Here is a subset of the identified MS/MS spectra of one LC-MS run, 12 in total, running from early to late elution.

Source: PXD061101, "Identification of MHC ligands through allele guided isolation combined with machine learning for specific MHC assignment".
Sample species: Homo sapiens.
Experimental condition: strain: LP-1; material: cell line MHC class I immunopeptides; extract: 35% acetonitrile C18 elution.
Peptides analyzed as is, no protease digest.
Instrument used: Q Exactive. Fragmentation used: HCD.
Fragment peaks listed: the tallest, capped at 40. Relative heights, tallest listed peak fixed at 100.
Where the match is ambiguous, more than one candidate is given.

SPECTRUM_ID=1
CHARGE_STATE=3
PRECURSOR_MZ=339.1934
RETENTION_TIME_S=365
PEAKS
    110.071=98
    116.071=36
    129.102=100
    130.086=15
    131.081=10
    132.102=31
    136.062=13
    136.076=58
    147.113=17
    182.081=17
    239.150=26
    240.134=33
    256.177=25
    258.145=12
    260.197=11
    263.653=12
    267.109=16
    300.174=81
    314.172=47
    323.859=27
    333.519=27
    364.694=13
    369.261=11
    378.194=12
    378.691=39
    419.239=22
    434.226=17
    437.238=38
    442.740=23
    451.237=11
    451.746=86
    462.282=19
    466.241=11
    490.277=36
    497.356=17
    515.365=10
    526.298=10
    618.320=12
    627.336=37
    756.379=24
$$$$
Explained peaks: 110.071 immonium H; 132.102 y(1); 136.076 immonium Y; 239.150 b(2)-NH3; 240.134 internal EK-H2O; 256.177 b(2); 258.145 internal EK; 260.197 y(2); 263.653 y(4)(2+); 267.109 internal HE; 314.172 b(5)(2+); 333.519 prec-NH3(3+); 378.691 b(6)(2+); 419.239 b(3); 434.226 b(7)-NH3(2+); 442.740 b(7)(2+); 462.282 a(4); 466.241 internal AHEK; 490.277 b(4); 526.298 y(4); 627.336 b(5); 756.379 b(6)
Candidates:
1) VRYAHEKL, probability 99%

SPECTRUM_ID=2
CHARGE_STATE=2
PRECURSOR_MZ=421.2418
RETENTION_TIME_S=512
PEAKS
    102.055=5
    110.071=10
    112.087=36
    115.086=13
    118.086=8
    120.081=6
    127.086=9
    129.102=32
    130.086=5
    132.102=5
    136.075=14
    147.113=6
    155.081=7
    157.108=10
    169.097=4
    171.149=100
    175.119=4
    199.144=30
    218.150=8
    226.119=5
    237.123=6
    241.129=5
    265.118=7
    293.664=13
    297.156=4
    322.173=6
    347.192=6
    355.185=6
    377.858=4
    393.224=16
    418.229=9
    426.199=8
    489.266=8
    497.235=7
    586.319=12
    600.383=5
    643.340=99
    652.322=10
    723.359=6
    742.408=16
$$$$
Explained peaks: 102.055 immonium E; 127.086 internal GP-CO; 129.102 y(1)-H2O; 130.086 y(1)-NH3; 147.113 y(1); 155.081 internal GP; 169.097 internal PA; 171.149 a(2); 199.144 b(2); 218.150 y(2); 226.119 internal GPA; 293.664 y(6)(2+); 297.156 internal GPAA; 322.173 y(7)(2+); 347.192 y(3); 418.229 y(4); 489.266 y(5); 586.319 y(6); 643.340 y(7); 742.408 y(8)
Candidates:
1) VVGPAAEAK, probability 99%

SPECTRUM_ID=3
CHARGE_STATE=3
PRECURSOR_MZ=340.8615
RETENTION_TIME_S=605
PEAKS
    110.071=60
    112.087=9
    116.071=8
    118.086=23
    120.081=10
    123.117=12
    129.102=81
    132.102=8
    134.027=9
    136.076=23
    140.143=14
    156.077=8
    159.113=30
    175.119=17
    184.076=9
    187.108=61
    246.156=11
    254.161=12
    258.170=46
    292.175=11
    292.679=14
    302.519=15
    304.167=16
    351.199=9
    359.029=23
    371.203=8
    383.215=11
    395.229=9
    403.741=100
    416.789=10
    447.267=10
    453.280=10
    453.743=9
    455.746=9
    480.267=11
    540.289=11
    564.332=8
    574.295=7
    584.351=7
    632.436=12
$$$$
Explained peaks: 110.071 immonium H; 112.087 immonium R-NH3; 175.119 y(1); 187.108 a(2); 246.156 y(2); 302.519 y(8)(3+); 383.215 y(3); 395.229 y(7)-NH3(2+); 403.741 y(7)(2+); 453.280 y(8)(2+); 480.267 y(4)
Candidates:
1) DVGRLPHAR, probability 99%

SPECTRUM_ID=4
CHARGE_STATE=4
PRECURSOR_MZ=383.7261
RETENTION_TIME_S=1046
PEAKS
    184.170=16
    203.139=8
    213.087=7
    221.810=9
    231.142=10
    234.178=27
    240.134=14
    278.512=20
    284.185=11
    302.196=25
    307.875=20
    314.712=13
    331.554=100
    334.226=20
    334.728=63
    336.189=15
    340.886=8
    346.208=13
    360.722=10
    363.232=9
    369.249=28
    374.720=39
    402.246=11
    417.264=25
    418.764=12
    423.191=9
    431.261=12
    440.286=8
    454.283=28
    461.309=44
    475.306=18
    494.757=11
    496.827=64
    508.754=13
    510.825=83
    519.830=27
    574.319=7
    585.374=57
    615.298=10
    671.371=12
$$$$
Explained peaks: 231.142 b(6)(3+); 336.189 y(6)(2+); 346.208 y(3); 374.720 b(7)(2+); 431.261 b(8)(2+); 574.319 y(5); 671.371 y(6)
Candidates:
1) RVRAAHGIPDLAQK, probability 90%

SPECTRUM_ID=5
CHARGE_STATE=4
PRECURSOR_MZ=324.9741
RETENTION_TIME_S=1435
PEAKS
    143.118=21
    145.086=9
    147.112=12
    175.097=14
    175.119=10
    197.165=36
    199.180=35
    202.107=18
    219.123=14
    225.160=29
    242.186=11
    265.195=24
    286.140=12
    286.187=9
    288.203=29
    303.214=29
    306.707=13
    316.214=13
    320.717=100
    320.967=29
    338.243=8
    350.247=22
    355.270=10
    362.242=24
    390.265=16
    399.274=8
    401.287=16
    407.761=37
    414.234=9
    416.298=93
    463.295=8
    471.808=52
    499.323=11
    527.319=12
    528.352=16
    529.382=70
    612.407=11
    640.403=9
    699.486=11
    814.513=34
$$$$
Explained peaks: 147.112 y(1); 225.160 b(2)-NH3; 242.186 b(2); 265.195 y(4)(2+); 286.140 internal DGL; 286.187 y(2)-NH3; 303.214 y(2); 320.717 prec-NH3(4+); 320.967 prec-NH3(4+) isotope; 338.243 b(3)-NH3; 350.247 y(6)(2+); 355.270 b(3); 390.265 y(10)(3+); 399.274 y(3)-NH3; 407.761 y(7)(2+); 414.234 internal IKDG; 416.298 y(3); 463.295 y(8)-NH3(2+); 471.808 y(8)(2+); 528.352 y(9)(2+); 529.382 y(4); 699.486 y(6); 814.513 y(7)
Candidates:
1) KLIKDGLIIRK, probability 99%

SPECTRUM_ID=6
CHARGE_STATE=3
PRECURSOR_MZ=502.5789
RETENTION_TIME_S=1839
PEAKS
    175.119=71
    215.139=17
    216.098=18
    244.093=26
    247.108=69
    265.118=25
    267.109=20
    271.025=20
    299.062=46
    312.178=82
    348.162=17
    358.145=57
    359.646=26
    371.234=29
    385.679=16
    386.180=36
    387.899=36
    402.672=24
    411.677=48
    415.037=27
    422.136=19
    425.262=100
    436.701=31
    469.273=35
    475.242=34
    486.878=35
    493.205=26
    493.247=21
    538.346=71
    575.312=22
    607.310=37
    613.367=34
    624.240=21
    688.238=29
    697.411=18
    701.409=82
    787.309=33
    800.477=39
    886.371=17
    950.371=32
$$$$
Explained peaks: 175.119 y(1); 265.118 a(2); 267.109 internal EH; 312.178 y(2); 422.136 b(3)-H2O; 425.262 y(3); 469.273 y(7)(2+); 538.346 y(4); 575.312 y(9)-CH4SO(2+); 607.310 y(9)(2+); 688.238 b(5)-H2O; 701.409 y(5); 787.309 b(6)-H2O; 800.477 y(6); 950.371 b(7)-H2O
Candidates:
1) EYM(ox)EHVYLIHR, probability 99%

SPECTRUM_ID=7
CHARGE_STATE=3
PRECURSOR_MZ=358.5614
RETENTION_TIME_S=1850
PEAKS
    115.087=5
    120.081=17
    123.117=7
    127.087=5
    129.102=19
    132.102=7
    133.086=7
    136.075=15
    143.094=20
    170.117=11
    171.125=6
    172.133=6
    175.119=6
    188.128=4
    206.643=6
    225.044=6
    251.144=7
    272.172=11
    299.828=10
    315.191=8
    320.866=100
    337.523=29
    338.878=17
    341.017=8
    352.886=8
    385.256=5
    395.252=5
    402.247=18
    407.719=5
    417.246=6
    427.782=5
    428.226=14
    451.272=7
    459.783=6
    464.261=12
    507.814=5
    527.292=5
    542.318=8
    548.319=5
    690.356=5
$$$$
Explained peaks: 120.081 b(2)-NH3(2+); 132.102 y(1); 206.643 b(3)(2+); 352.886 prec-NH3(3+); 395.252 b(3)-NH3; 402.247 y(4); 542.318 b(4)-NH3
Candidates:
1) RVRFLGGRL, probability 90%

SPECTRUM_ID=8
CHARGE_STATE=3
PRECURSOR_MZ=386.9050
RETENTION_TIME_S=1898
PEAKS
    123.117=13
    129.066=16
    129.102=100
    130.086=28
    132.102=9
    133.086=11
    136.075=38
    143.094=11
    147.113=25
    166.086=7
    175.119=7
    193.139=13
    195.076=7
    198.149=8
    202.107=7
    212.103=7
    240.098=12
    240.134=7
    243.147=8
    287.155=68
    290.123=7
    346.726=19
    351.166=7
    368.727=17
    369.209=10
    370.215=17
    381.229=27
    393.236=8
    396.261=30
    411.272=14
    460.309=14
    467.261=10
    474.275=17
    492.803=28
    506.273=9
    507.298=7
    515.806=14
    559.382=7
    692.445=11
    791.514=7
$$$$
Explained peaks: 129.102 y(1)-H2O; 130.086 y(1)-NH3; 136.075 immonium Y; 147.113 y(1); 212.103 a(2); 240.098 b(2); 346.726 y(5)(2+); 351.166 b(3)-NH3; 368.727 b(6)(2+); 381.229 prec-NH3(3+); 396.261 y(6)(2+); 460.309 y(7)(2+); 467.261 b(4); 692.445 y(5); 791.514 y(6)
Candidates:
1) (pyro)-QQKVLRLYK, probability 99%

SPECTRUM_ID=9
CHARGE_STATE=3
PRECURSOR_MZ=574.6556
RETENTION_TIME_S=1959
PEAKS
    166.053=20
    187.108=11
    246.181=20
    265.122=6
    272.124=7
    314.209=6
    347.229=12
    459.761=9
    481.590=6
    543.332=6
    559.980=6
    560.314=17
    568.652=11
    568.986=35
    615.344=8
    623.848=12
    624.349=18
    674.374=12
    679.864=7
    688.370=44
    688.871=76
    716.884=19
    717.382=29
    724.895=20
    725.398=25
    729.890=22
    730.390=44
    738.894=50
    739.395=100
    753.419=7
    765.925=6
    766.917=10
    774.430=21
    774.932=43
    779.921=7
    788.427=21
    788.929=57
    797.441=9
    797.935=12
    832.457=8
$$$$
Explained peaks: 246.181 y(2); 314.209 internal TVI; 347.229 y(3); 459.761 b(7)(2+); 568.652 prec-H2O(3+); 568.986 prec-NH3(3+); 623.848 b(10)(2+); 688.370 b(11)(2+); 729.890 b(12)-H2O(2+); 738.894 b(12)(2+); 774.430 y(13)-H2O(2+); 779.921 b(13)-NH3(2+); 788.427 b(13)(2+)
Candidates:
1) RTVIRYELNTETVK, probability 90%

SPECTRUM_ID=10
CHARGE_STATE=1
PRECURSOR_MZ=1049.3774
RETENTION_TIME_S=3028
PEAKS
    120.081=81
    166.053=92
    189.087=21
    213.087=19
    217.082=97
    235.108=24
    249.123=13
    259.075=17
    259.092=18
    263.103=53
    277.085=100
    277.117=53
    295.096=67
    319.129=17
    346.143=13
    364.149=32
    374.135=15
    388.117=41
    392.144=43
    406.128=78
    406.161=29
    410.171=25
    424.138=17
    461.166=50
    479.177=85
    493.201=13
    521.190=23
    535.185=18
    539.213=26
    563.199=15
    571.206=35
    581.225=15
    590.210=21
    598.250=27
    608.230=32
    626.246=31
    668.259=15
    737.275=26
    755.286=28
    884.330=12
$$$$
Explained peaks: 120.081 immonium F; 166.053 y(1); 189.087 a(2); 217.082 b(2); 235.108 internal FD-CO; 249.123 internal EF-CO; 259.092 internal EE; 263.103 internal FD; 277.085 y(2)-H2O; 277.117 internal EF; 295.096 y(2); 364.149 b(3); 374.135 internal EFD-H2O; 392.144 internal EFD; 406.128 y(3)-H2O; 406.161 internal FEE; 410.171 internal FDF; 424.138 y(3); 461.166 b(4)-H2O; 479.177 b(4); 521.190 internal DFEE; 539.213 internal EFDF; 571.206 y(4); 598.250 a(5); 608.230 b(5)-H2O; 626.246 b(5); 737.275 b(6)-H2O; 755.286 b(6); 884.330 b(7)
Candidates:
1) SEFDFEEM(ox), probability 99%

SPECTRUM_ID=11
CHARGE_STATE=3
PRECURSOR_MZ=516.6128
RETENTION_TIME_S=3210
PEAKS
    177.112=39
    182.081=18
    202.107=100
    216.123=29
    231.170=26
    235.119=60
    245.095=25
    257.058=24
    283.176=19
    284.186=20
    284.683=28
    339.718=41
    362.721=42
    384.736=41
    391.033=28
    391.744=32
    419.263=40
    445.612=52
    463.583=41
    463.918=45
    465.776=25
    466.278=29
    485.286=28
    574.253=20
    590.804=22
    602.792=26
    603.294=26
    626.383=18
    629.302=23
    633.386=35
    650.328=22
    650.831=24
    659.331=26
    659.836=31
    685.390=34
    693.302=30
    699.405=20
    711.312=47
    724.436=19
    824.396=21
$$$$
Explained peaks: 231.170 y(2); 235.119 b(2); 362.721 y(6)(2+); 419.263 y(7)(2+); 574.253 internal PM(ox)LTD; 602.792 b(10)(2+); 603.294 b(10)(2+) isotope; 650.328 b(11)-H2O(2+); 650.831 b(11)-H2O(2+) isotope; 659.331 b(11)(2+); 659.836 b(11)(2+) isotope; 693.302 b(6)-H2O; 711.312 b(6); 724.436 y(6); 824.396 b(7)
Candidates:
1) HPM(ox)LTDIHDKLVL, probability 90%

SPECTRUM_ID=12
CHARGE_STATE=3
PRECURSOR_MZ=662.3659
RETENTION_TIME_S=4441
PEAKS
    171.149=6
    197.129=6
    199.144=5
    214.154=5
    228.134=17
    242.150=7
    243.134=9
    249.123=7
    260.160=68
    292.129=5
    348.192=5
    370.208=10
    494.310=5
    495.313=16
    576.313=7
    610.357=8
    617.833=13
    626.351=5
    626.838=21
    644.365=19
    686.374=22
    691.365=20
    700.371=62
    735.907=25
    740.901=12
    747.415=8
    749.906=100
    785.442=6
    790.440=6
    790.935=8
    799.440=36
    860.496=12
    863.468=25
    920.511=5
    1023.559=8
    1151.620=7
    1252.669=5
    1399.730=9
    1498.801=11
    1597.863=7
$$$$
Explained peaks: 171.149 internal VV-CO; 199.144 internal VV; 228.134 internal VQ; 242.150 y(2)-H2O; 243.134 y(2)-NH3; 249.123 internal TF; 260.160 y(2); 292.129 internal YQ; 348.192 internal TFV; 370.208 y(3)-H2O; 576.313 b(9)(2+); 610.357 b(5); 617.833 b(10)-H2O(2+); 626.838 b(10)(2+); 691.365 b(11)-H2O(2+); 700.371 b(11)(2+); 735.907 y(12)-H2O(2+); 740.901 b(12)-H2O(2+); 747.415 b(6); 749.906 b(12)(2+); 790.440 b(13)-H2O(2+); 790.935 b(13)-H2O(2+) isotope; 799.440 b(13)(2+); 860.496 b(7); 863.468 b(14)(2+); 1023.559 b(8); 1151.620 b(9); 1252.669 b(10); 1399.730 b(11); 1498.801 b(12); 1597.863 b(13)
Candidates:
1) (pyro)-QKKEIHLYQTFVVQLQ, probability 99%